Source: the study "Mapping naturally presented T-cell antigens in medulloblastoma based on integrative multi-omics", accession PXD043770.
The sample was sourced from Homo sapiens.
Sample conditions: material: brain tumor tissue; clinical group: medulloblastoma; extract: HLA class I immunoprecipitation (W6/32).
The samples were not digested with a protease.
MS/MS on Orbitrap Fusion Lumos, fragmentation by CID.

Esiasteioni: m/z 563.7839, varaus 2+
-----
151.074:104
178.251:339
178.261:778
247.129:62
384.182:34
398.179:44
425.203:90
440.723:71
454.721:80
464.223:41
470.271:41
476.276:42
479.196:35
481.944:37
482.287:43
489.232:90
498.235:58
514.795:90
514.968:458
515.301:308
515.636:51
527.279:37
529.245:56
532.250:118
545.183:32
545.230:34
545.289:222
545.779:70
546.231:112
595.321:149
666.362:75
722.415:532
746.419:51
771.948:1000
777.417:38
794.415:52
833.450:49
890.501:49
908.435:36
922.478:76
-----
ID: HSTVGLAQQW
Posterior probability: 0.90
Modified residues: none | Chemical formula: C50H75N15O15 | Monoisotopic mass: 1125.5567 Da | Matched intensity: 9% | Organism: Homo sapiens | Precursor neutral mass: 1125.553 Da
Peaks accounted for: 532.25 = y4, 595.32 = b6, 666.36 = b7, 794.42 = b8, 922.48 = b9, 464.22 = b5-H2O